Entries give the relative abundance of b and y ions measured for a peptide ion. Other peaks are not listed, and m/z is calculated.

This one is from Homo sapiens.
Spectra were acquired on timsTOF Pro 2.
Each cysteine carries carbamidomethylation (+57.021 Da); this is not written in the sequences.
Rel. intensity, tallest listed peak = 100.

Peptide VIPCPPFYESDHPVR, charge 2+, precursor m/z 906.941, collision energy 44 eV
m/z:371.240, relInt:58, label:y3;
m/z:508.299, relInt:59, label:y4;
m/z:839.401, relInt:100, label:y7;
m/z:974.480, relInt:43, label:b8;
m/z:1149.532, relInt:21, label:y9;
m/z:1246.585, relInt:43, label:y10;
m/z:1343.638, relInt:94, label:y11;
m/z:1600.721, relInt:11, label:y13

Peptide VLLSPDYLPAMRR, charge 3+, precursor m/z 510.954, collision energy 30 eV
m/z:326.244, relInt:11, label:b3;
m/z:413.276, relInt:28, label:b4;
m/z:453.753, relInt:76, label:y7^2;
m/z:511.266, relInt:48, label:y8^2;
m/z:533.298, relInt:27, label:y4;
m/z:559.792, relInt:29, label:y9^2;
m/z:603.308, relInt:67, label:y10^2;
m/z:630.350, relInt:33, label:y5;
m/z:659.850, relInt:100, label:y11^2;
m/z:716.392, relInt:56, label:y12^2;
m/z:743.435, relInt:46, label:y6;
m/z:788.419, relInt:25, label:b7;
m/z:906.498, relInt:20, label:y7;
m/z:1118.578, relInt:14, label:y9;
m/z:1205.609, relInt:29, label:y10

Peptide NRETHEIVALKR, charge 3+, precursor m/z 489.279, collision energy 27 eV
m/z:303.214, relInt:45, label:y2;
m/z:319.654, relInt:69, label:b5^2;
m/z:384.175, relInt:100, label:b6^2;
m/z:400.194, relInt:46, label:b3;
m/z:416.298, relInt:26, label:y3;
m/z:440.717, relInt:38, label:b7^2;
m/z:483.298, relInt:42, label:y8^2;
m/z:487.335, relInt:50, label:y4;
m/z:490.251, relInt:45, label:b8^2;
m/z:501.242, relInt:58, label:b4;
m/z:525.770, relInt:28, label:b9^2;
m/z:586.404, relInt:77, label:y5;
m/z:638.300, relInt:44, label:b5;
m/z:699.488, relInt:59, label:y6;
m/z:767.343, relInt:26, label:b6;
m/z:828.530, relInt:28, label:y7;
m/z:880.427, relInt:43, label:b7

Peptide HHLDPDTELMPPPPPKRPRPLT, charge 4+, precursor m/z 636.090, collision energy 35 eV
m/z:388.209, relInt:73, label:b3;
m/z:408.685, relInt:93, label:b7^2;
m/z:503.236, relInt:45, label:b4;
m/z:579.859, relInt:67, label:y10^2;
m/z:628.385, relInt:55, label:y11^2;
m/z:676.912, relInt:85, label:y12^2;
m/z:715.316, relInt:12, label:b6;
m/z:742.432, relInt:100, label:y13^2;
m/z:798.974, relInt:85, label:y14^2;
m/z:816.363, relInt:59, label:b7;
m/z:863.495, relInt:47, label:y15^2;
m/z:945.406, relInt:42, label:b8;
m/z:971.533, relInt:71, label:y17^2;
m/z:1058.490, relInt:37, label:b9;
m/z:1061.658, relInt:18, label:y9;
m/z:1158.711, relInt:37, label:y10;
m/z:1189.531, relInt:32, label:b10

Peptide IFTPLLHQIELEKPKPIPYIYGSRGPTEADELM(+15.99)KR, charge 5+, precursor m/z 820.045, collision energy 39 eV
m/z:362.207, relInt:59, label:b3;
m/z:563.333, relInt:45, label:y4;
m/z:572.344, relInt:52, label:b5;
m/z:685.428, relInt:62, label:b6;
m/z:807.403, relInt:30, label:y6;
m/z:863.415, relInt:74, label:y15^2;
m/z:950.546, relInt:99, label:b8;
m/z:1050.015, relInt:100, label:y18^2;
m/z:1155.083, relInt:84, label:y20^2;
m/z:1305.757, relInt:66, label:b11

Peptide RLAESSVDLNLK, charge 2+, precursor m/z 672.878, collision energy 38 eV
m/z:374.240, relInt:56, label:y3;
m/z:470.272, relInt:94, label:b4;
m/z:487.324, relInt:78, label:y4;
m/z:644.336, relInt:100, label:b6;
m/z:743.405, relInt:94, label:b7;
m/z:858.432, relInt:71, label:b8;
m/z:971.516, relInt:27, label:b9;
m/z:1085.559, relInt:69, label:b10;
m/z:1198.643, relInt:32, label:b11

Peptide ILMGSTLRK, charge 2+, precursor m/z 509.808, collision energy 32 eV
m/z:227.175, relInt:38, label:b2;
m/z:415.237, relInt:22, label:b4;
m/z:604.378, relInt:32, label:y5;
m/z:661.399, relInt:96, label:y6;
m/z:792.440, relInt:100, label:y7;
m/z:905.524, relInt:27, label:y8

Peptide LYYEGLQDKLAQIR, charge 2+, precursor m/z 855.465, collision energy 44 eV
m/z:277.155, relInt:44, label:b2;
m/z:569.261, relInt:50, label:b4;
m/z:600.383, relInt:24, label:y5;
m/z:626.282, relInt:75, label:b5;
m/z:728.478, relInt:39, label:y6;
m/z:971.563, relInt:100, label:y8;
m/z:982.452, relInt:45, label:b8;
m/z:1084.647, relInt:43, label:y9;
m/z:1270.711, relInt:58, label:y11

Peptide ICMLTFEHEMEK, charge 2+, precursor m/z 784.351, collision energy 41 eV
m/z:274.122, relInt:73, label:b2;
m/z:405.162, relInt:100, label:b3;
m/z:518.247, relInt:14, label:b4;
m/z:536.238, relInt:8, label:y4;
m/z:619.294, relInt:28, label:b5;
m/z:802.340, relInt:60, label:y6;
m/z:949.408, relInt:60, label:y7;
m/z:1050.456, relInt:40, label:y8;
m/z:1161.507, relInt:24, label:b9;
m/z:1163.540, relInt:15, label:y9;
m/z:1294.581, relInt:7, label:y10;
m/z:1421.590, relInt:32, label:b11

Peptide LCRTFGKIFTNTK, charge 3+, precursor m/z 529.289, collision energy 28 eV
m/z:362.205, relInt:66, label:y6^2;
m/z:463.251, relInt:92, label:y4;
m/z:528.298, relInt:65, label:y9^2;
m/z:610.320, relInt:100, label:y5;
m/z:736.888, relInt:79, label:y12^2

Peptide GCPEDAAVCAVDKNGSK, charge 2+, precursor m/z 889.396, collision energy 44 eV
m/z:405.209, relInt:68, label:y4;
m/z:533.304, relInt:94, label:y5;
m/z:559.182, relInt:83, label:b5;
m/z:630.219, relInt:100, label:b6;
m/z:648.331, relInt:48, label:y6;
m/z:701.256, relInt:9, label:b7;
m/z:747.400, relInt:45, label:y7;
m/z:800.324, relInt:84, label:b8;
m/z:818.437, relInt:24, label:y8;
m/z:978.467, relInt:83, label:y9;
m/z:1077.536, relInt:59, label:y10;
m/z:1148.573, relInt:48, label:y11;
m/z:1219.610, relInt:18, label:y12